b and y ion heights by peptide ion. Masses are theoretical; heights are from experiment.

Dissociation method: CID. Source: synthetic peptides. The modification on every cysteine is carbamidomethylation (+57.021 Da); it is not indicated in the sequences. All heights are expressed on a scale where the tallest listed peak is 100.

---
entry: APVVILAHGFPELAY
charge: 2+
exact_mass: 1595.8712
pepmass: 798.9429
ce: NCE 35
mz_array: [253.1183, 366.2024, 480.3181, 592.2977, 593.4021, 616.3453, 664.4392, 672.8873, 708.4059, 858.5196, 933.4465, 1004.4836, 1005.5880, 1102.6407, 1117.5676, 1230.6517, 1231.6833, 1344.7675, 1415.8046]
intensity_array: [2, 2, 1, 62, 18, 13, 2, 52, 80, 2, 2, 4, 100, 1, 3, 2, 12, 9, 2]
label: ["y2", "y3", "b5", "y5", "b6", "b12 2+", "b7", "b13 2+", "b14 2+", "b9", "y8", "y9", "b10", "b11", "y10", "y11", "b12", "b13", "b14"]

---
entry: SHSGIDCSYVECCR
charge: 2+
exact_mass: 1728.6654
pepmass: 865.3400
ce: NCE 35
mz_array: [312.1302, 369.1517, 422.6663, 482.2358, 487.1969, 495.1802, 504.1980, 553.7322, 567.2123, 597.2627, 618.2535, 624.2228, 681.2678, 698.2688, 723.2913, 753.2945, 757.2933, 778.2842, 821.8240, 844.3254, 886.3546, 973.3866, 1007.3887, 1106.4572, 1133.4172, 1235.4998, 1248.4442, 1361.5283, 1395.5304, 1418.5497, 1505.5818, 1555.5610]
intensity_array: [11, 6, 7, 18, 4, 29, 4, 3, 5, 26, 5, 54, 12, 4, 16, 20, 27, 6, 27, 16, 18, 46, 8, 43, 68, 18, 69, 7, 7, 60, 100, 2]
label: ["b3", "b4", "b8 2+", "b5", "y7 2+", "y3", "b9 2+", "b10 2+", "y8 2+", "b6", "b11 2+", "y4", "y10 2+", "b12 2+", "y5", "y12 2+", "b7", "b13 2+", "y13 2+", "b8", "y6", "y7", "b9", "b10", "y8", "b11", "y9", "y10", "b12", "y11", "y12", "b13"]

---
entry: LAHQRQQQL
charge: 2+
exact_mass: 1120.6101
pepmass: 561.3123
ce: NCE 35
mz_array: [260.1605, 322.1874, 367.7065, 388.2191, 431.7357, 450.2459, 469.2518, 495.7650, 504.7703, 516.2776, 606.3470, 672.3787, 734.4056, 800.4373, 862.4642, 937.4962]
intensity_array: [3, 9, 1, 1, 6, 4, 100, 73, 15, 1, 4, 10, 6, 16, 12, 3]
label: ["y2", "b3", "b6 2+", "y3", "b7 2+", "b4", "y7 2+", "b8 2+", "y8 2+", "y4", "b5", "y5", "b6", "y6", "b7", "y7"]

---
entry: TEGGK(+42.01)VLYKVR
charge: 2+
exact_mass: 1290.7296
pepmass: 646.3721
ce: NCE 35
mz_array: [231.0975, 258.1266, 274.1874, 345.1405, 402.2823, 474.3055, 502.8162, 509.7820, 515.2460, 531.3269, 565.3456, 595.8482, 614.3144, 678.4297, 727.3985, 777.4981, 890.4618, 947.6036, 1004.6251, 1018.5568, 1061.6466, 1117.6252]
intensity_array: [4, 2, 5, 1, 16, 3, 7, 1, 3, 100, 30, 19, 10, 38, 3, 37, 3, 4, 5, 4, 27, 9]
label: ["b2", "b5 2+", "y2", "b4", "y3", "y7 2+", "y8 2+", "b9 2+", "b5", "y9 2+", "y4", "y10 2+", "b6", "y5", "b7", "y6", "b8", "y7", "y8", "b9", "y9", "b10"]

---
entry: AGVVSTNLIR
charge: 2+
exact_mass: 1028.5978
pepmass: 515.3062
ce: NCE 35
mz_array: [175.1190, 228.1343, 288.2030, 327.2027, 401.2871, 414.2347, 451.2769, 479.7876, 616.3777, 629.3253, 703.4097, 742.4094, 802.4781, 855.4935]
intensity_array: [6, 28, 9, 26, 23, 20, 14, 7, 61, 1, 100, 4, 40, 8]
label: ["y1", "b3", "y2", "b4", "y3", "b5", "y8 2+", "y9 2+", "y5", "b7", "y6", "b8", "y7", "b9"]

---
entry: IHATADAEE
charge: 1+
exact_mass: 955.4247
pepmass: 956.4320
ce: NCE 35
mz_array: [322.1874, 423.2350, 463.1671, 494.2722, 609.2991, 635.2519, 680.3362, 706.2890, 809.3788, 843.3479]
intensity_array: [3, 8, 1, 14, 27, 8, 36, 13, 100, 11]
label: ["b3", "b4", "y4", "b5", "b6", "y6", "b7", "y7", "b8", "y8"]

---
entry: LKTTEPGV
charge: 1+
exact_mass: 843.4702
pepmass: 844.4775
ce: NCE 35
mz_array: [242.1863, 272.1605, 343.2340, 401.2031, 444.2816, 502.2508, 573.3243, 603.2985, 670.3770, 727.3985, 731.3934]
intensity_array: [1, 8, 3, 2, 4, 1, 100, 3, 3, 8, 1]
label: ["b2", "y3", "b3", "y4", "b4", "y5", "b5", "y6", "b6", "b7", "y7"]